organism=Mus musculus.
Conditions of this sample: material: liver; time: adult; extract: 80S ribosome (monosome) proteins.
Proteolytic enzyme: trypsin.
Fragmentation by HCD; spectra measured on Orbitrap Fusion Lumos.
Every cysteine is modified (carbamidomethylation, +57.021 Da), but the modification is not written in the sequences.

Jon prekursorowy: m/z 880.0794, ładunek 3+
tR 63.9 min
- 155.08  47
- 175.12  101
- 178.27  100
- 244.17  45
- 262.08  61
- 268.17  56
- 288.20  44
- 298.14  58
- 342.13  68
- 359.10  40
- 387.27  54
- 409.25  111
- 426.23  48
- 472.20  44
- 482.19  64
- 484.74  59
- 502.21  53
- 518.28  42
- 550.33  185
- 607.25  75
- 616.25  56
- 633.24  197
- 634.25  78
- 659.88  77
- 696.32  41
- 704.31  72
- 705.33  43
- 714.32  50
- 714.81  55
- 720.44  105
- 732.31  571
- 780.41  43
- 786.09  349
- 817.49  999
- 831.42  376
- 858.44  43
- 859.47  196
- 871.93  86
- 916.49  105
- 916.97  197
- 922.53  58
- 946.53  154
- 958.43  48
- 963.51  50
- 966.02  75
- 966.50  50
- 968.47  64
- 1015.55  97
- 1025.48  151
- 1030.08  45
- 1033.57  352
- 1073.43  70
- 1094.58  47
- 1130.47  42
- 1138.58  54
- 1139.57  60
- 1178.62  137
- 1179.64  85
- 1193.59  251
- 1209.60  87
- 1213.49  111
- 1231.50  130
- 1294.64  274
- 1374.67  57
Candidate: YNSHMVPEDGTLTCSEPGIYVLR, probability 99%
Elemental formula: C114H176N30O38S2
Explained intensity: 59%
Bonds covered: 17 of 22
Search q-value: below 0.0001
From protein: SEC14-like protein 2 (Sec14l2, Q99J08)
Organism: Mus musculus
Neutral mass: 2637.216 Da
Peak identities: internal PG 155.08, y1 175.12, internal TC 262.08, internal PGI 268.17, y2 288.20, internal PED 342.13, y3 387.27, y7++ 409.25, b4 502.21, y4 550.33, b11-H2O++ 607.25, b11++ 616.25, b5 633.24, a6 704.31, b13-H2O++ 714.32, b13-NH3++ 714.81, y6 720.44, b6 732.31, y7 817.49, y8 946.53, b8 958.43, y9-H2O 1015.55, y9 1033.57, b9 1073.43, b10 1130.47, y10 1193.59, b11-H2O 1213.49, b11 1231.50, y11 1294.64